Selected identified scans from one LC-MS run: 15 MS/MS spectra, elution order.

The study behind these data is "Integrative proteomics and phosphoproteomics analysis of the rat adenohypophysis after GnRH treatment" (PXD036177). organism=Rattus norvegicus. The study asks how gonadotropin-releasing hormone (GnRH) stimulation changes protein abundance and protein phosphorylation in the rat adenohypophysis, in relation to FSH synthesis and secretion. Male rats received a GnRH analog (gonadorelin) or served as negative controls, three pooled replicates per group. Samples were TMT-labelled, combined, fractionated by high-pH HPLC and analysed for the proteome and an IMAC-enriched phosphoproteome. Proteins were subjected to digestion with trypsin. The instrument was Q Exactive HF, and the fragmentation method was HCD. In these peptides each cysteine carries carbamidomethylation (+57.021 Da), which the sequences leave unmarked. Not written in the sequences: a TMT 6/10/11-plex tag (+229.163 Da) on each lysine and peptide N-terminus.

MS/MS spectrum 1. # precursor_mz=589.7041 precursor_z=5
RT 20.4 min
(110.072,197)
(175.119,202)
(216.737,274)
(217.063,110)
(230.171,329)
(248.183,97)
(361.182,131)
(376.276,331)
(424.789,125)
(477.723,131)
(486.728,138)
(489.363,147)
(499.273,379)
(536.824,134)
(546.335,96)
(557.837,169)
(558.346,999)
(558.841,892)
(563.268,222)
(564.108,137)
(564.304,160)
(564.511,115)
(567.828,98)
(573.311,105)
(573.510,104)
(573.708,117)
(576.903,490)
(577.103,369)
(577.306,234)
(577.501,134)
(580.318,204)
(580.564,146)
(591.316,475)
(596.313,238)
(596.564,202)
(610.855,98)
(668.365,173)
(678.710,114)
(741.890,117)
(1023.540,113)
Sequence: M[Oxidation]ADFHKEEM[Oxidation]DEQDKDK [90%]
Calculated monoisotopic mass: 2943.4765 Da
Peak labels:
376.276: y1
424.789: y3^2
546.335: y5^2
610.855: y6^2
668.365: y7^2
741.890: y8^2
563.268: b3
499.273: b3-64
110.072: H immonium
230.171: whole tag

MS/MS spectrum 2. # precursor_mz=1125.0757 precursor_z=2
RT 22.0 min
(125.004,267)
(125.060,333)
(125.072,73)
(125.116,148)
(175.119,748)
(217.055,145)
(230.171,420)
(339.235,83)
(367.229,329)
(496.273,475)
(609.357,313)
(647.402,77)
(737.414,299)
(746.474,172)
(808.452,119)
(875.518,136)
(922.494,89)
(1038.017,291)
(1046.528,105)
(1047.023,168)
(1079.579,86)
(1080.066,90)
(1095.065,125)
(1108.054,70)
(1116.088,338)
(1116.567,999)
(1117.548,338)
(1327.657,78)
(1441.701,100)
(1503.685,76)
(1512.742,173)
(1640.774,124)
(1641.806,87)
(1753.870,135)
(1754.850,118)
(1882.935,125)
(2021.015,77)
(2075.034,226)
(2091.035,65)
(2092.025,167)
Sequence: HELQANCYEEVKDR [99%]
Calculated monoisotopic mass: 2248.1312 Da
Peak labels:
175.119: y1
647.402: y3
746.474: y4
875.518: y5
1327.657: y8
1441.701: y9
1512.742: y10
1640.774: y11
1753.870: y12
1882.935: y13
367.229: b1
496.273: b2
609.357: b3
737.414: b4
808.452: b5
922.494: b6
1503.685: b10
2075.034: b13
1038.017: b13^2
339.235: a1
1116.088: prec-18^2
1116.567: prec-17^2
230.171: whole tag

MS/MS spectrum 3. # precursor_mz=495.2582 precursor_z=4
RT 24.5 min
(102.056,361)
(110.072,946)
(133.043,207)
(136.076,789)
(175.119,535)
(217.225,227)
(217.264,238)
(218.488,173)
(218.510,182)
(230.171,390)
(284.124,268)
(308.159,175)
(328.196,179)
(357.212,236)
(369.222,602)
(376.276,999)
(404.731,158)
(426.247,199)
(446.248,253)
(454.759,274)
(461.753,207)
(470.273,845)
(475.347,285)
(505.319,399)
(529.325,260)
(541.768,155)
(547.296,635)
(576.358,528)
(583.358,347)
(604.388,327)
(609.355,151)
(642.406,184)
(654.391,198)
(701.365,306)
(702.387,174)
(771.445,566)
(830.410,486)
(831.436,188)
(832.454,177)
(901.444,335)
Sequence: HELQANCYEEVK [99%]
Calculated monoisotopic mass: 1977.0032 Da
Peak labels:
376.276: y1
475.347: y2
604.388: y3
609.355: b3
404.731: b5^2
461.753: b6^2
541.768: b7^2
102.056: E immonium
110.072: H immonium
133.043: C(cam) immonium
136.076: Y immonium
230.171: whole tag

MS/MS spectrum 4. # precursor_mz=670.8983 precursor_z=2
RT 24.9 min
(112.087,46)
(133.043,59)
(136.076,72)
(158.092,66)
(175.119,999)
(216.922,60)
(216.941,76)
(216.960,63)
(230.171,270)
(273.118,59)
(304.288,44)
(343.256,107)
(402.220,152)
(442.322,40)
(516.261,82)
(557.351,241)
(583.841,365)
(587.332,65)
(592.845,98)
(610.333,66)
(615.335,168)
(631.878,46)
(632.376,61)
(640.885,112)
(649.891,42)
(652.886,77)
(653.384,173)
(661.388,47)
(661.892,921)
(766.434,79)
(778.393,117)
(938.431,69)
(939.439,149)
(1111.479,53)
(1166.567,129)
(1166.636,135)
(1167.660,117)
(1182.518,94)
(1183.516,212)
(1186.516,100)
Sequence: IVDQIRPDR [90%]
Calculated monoisotopic mass: 1339.7775 Da
Peak labels:
175.119: y1
343.256: b1
442.322: b2
557.351: b3
583.841: b8^2
158.092: y1-17
273.118: y2-17
766.434: y6-18
661.892: prec-18^2
112.087: R-17 immonium
230.171: whole tag

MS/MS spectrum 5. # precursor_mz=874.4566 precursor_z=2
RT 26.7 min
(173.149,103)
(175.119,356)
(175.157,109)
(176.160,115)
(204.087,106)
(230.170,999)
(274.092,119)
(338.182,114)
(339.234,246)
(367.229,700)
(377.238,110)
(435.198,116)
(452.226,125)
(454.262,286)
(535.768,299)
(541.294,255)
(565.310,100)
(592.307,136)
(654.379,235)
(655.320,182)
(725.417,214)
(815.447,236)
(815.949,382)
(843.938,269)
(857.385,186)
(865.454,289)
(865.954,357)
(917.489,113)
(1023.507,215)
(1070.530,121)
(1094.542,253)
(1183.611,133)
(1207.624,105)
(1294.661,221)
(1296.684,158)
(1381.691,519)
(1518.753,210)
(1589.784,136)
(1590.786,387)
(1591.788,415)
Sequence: HSSLAGCQIINYR [90%]
Calculated monoisotopic mass: 1746.9038 Da
Peak labels:
175.119: y1
338.182: y2
452.226: y3
565.310: y4
1023.507: y8
1094.542: y9
1207.624: y10
1294.661: y11
1381.691: y12
367.229: b1
454.262: b2
541.294: b3
654.379: b4
725.417: b5
1070.530: b8
535.768: b8^2
1183.611: b9
592.307: b9^2
1296.684: b10
435.198: y3-17
339.234: a1
865.454: prec-18^2
865.954: prec-17^2
230.170: whole tag

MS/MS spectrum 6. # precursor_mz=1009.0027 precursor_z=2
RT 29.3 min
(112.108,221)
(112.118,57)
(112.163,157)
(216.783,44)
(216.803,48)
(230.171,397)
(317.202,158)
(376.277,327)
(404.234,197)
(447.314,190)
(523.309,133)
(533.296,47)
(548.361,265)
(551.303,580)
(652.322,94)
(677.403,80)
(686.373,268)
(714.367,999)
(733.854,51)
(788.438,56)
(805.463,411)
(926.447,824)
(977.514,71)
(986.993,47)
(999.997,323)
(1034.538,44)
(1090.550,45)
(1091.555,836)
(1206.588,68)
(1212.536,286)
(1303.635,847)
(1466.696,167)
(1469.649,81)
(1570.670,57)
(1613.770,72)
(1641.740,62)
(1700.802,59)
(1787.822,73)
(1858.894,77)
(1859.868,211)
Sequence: SSFYPDGGGDQETAK [99%]
Calculated monoisotopic mass: 2015.9842 Da
Peak labels:
376.277: y1
447.314: y2
548.361: y3
677.403: y4
805.463: y5
977.514: y7
1034.538: y8
1091.555: y9
1206.588: y10
1303.635: y11
652.322: y11^2
1466.696: y12
733.854: y12^2
1613.770: y13
1700.802: y14
317.202: b1
404.234: b2
551.303: b3
714.367: b4
926.447: b6
1212.536: b10
1469.649: b12
1641.740: b14
788.438: y5-17
533.296: b3-18
523.309: a3
686.373: a4
999.997: prec-18^2
230.171: whole tag

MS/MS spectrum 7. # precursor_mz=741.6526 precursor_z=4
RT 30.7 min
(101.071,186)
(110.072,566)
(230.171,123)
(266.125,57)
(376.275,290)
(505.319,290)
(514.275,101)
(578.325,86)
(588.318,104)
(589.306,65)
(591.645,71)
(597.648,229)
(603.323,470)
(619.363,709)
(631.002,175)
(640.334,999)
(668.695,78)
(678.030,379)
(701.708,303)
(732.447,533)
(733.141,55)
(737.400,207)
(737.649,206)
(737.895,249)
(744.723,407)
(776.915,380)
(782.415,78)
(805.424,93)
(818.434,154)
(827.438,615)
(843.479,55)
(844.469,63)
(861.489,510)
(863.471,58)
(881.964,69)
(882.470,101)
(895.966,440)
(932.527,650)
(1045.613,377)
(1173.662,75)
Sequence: EETPGQRPVVTETHQLAELNEK [99%]
Calculated monoisotopic mass: 2962.5766 Da
Peak labels:
376.275: y1
505.319: y2
619.363: y3
732.447: y4
861.489: y5
932.527: y6
1045.613: y7
1173.662: y8
589.306: b3
514.275: b7^2
776.915: b12^2
827.438: b13^2
895.966: b14^2
597.648: b14^3
640.334: b15^3
678.030: b16^3
701.708: b17^3
744.723: b18^3
782.415: b19^3
843.479: y5-18
844.469: y5-17
603.323: b9-18^2
818.434: b13-18^2
737.400: prec-17^4
266.125: internal HQ
101.071: Q immonium
110.072: H immonium
230.171: whole tag
737.649: prec-17^4 isotope
737.895: prec-17^4 2nd isotope

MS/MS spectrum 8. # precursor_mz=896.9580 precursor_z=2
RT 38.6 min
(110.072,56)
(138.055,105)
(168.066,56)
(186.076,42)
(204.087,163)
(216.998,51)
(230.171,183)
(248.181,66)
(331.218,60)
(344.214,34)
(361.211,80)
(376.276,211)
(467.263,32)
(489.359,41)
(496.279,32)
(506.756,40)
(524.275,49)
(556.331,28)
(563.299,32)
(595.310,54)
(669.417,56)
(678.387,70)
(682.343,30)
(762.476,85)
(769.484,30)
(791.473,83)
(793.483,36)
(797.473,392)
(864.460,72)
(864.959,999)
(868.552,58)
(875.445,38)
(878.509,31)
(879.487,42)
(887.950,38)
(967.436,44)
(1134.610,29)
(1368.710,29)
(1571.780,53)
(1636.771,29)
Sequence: MYASM[Oxidation]SDCLIK [99%]
Calculated monoisotopic mass: 1791.8975 Da
Peak labels:
376.276: y1
489.359: y2
762.476: y4
361.211: b1
524.275: b2
595.310: b3
682.343: b4
1134.610: y8-64
1368.710: y10-64
967.436: b7-64
496.279: a2
864.959: prec-64^2
887.950: prec-18^2
230.171: whole tag

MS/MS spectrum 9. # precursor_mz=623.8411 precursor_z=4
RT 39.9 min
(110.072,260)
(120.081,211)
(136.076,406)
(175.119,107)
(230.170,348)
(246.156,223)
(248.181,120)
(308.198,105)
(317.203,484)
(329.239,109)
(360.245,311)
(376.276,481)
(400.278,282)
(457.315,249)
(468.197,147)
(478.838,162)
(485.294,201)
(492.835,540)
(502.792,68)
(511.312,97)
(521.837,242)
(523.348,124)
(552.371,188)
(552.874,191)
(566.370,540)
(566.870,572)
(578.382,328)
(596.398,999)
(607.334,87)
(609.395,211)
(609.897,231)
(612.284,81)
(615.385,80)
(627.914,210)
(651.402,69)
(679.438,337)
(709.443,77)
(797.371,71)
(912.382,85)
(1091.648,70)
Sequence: DKLVGAIVYYDGQHNDAR [99%]
Calculated monoisotopic mass: 2491.3225 Da
Peak labels:
175.119: y1
246.156: y2
612.284: y5
797.371: y7
912.382: y8
521.837: b6^2
578.382: b7^2
627.914: b8^2
709.443: b9^2
317.203: a1
110.072: H immonium
136.076: Y immonium
230.170: whole tag

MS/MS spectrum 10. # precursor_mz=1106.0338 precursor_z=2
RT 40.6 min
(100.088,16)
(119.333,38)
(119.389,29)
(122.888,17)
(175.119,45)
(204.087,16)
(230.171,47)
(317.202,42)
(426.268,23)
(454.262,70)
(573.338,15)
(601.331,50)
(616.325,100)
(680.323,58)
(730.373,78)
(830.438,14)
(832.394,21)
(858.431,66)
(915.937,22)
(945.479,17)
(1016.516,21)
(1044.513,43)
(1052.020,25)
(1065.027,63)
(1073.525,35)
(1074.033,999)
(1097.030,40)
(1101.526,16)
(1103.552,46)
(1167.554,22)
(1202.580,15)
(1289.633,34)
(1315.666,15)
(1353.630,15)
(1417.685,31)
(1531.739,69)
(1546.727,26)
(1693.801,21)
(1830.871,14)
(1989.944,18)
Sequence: SHFEQWGTLTDCVVM[Oxidation]R [99%]
Calculated monoisotopic mass: 2210.0451 Da
Peak labels:
175.119: y1
680.323: y5
1167.554: y10
1353.630: y11
317.202: b1
454.262: b2
601.331: b3
730.373: b4
858.431: b5
1044.513: b6
1101.526: b7
1202.580: b8
1315.666: b9
1531.739: b11
616.325: y5-64
832.394: y7-64
945.479: y8-64
1103.552: y10-64
1289.633: y11-64
1417.685: y12-64
1546.727: y13-64
1693.801: y14-64
1830.871: y15-64
426.268: a2
573.338: a3
830.438: a5
1016.516: a6
1074.033: prec-64^2
1097.030: prec-18^2
230.171: whole tag

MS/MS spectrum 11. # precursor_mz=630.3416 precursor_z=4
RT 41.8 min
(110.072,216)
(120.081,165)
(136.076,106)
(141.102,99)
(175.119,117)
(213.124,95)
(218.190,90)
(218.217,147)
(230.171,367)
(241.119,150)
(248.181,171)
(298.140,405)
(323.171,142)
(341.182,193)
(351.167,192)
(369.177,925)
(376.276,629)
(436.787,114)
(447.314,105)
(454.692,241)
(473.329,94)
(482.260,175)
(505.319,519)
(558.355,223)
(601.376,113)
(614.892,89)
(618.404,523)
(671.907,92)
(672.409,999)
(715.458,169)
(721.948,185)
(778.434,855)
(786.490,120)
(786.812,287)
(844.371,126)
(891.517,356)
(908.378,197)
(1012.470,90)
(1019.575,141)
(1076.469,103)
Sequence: KGFIGPGIDVPAPDM[Oxidation]STGER [90%]
Calculated monoisotopic mass: 2517.3303 Da
Peak labels:
175.119: y1
908.378: y8
454.692: y8^2
1076.469: y10
558.355: b7^2
614.892: b8^2
672.409: b9^2
721.948: b10^2
1012.470: y10-64
482.260: internal PGIDV
120.081: F immonium
230.171: whole tag

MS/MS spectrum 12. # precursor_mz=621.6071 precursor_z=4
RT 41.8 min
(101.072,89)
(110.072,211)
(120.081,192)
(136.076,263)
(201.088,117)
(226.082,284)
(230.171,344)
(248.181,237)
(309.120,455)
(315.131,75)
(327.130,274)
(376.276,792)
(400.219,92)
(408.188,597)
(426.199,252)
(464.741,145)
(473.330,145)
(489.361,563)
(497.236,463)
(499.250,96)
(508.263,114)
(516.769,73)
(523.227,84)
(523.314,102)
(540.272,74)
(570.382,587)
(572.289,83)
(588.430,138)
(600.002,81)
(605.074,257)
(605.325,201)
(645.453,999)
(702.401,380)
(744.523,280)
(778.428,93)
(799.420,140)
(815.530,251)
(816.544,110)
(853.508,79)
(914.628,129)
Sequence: SLNTGIITVQNYGSHVPPK [90%]
Calculated monoisotopic mass: 2482.3950 Da
Peak labels:
376.276: y1
473.330: y2
570.382: y3
778.428: y12^2
702.401: b5
101.072: Q immonium
110.072: H immonium
136.076: Y immonium
230.171: whole tag

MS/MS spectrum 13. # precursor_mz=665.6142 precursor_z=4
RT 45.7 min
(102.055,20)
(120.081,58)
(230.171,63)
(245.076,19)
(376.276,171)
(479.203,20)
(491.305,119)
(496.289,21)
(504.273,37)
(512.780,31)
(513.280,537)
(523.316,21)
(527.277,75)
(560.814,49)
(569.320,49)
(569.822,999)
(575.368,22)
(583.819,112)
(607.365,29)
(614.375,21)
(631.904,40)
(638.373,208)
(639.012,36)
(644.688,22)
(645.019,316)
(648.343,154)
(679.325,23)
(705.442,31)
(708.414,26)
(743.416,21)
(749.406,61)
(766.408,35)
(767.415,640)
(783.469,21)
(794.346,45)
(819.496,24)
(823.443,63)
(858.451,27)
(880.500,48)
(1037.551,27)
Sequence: QHKPSIIFIDEVDSLCGSR [90%]
Calculated monoisotopic mass: 2658.4205 Da
Peak labels:
479.203: y4
679.325: y6
794.346: y7
575.368: b6^2
631.904: b7^2
705.442: b8^2
819.496: b10^2
102.055: E immonium
120.081: F immonium
230.171: whole tag

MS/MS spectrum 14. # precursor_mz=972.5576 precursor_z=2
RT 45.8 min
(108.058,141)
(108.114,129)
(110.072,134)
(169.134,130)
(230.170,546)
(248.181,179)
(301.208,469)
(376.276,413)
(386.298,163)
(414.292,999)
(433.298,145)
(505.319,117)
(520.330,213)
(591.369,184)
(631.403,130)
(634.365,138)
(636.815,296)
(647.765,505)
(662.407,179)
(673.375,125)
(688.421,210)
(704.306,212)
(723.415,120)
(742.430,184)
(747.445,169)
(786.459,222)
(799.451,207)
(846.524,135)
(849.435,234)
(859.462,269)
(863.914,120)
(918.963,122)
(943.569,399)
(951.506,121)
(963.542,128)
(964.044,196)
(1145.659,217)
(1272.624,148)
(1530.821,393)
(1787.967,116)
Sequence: ALPSNSPMAALAASGK [99%]
Calculated monoisotopic mass: 1943.0916 Da
Peak labels:
376.276: y1
433.298: y2
520.330: y3
591.369: y4
662.407: y5
846.524: y7
1145.659: y10
1530.821: y14
301.208: b1
414.292: b2
799.451: b6
386.298: a2
963.542: prec-18^2
964.044: prec-17^2
230.170: whole tag
Probable co-eluting peptide: VWAHYEEQPVEEVM[Oxidation]PVLEEK, charge 3, m/z 972.51; its peaks: y2 505.319, y3 634.365, b4 723.415, y4 747.445, y6 943.569, b8 1272.624

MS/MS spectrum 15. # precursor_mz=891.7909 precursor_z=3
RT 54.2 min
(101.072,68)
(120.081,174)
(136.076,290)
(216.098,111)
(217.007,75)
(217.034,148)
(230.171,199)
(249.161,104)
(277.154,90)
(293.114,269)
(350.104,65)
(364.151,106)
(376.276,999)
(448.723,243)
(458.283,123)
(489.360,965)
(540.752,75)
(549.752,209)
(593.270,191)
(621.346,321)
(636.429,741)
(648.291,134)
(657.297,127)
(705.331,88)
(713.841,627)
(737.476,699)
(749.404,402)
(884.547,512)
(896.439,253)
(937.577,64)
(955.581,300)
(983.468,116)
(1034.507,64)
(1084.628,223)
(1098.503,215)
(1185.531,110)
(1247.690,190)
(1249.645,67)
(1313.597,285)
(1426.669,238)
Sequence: DLYQM[Oxidation]SDSQLYEAFTFLK [99%]
Calculated monoisotopic mass: 2672.3450 Da
Peak labels:
376.276: y1
489.360: y2
636.429: y3
737.476: y4
884.547: y5
955.581: y6
1084.628: y7
1247.690: y8
458.283: b2
621.346: b3
749.404: b4
896.439: b5
983.468: b6
1098.503: b7
1185.531: b8
1313.597: b9
1426.669: b10
937.577: y6-18
1034.507: b7-64
216.098: internal SQ
249.161: internal LY-28
277.154: internal LY
293.114: internal YE
350.104: internal M[Oxidation]SD
364.151: internal YEA
101.072: Q immonium
120.081: F immonium
136.076: Y immonium
230.171: whole tag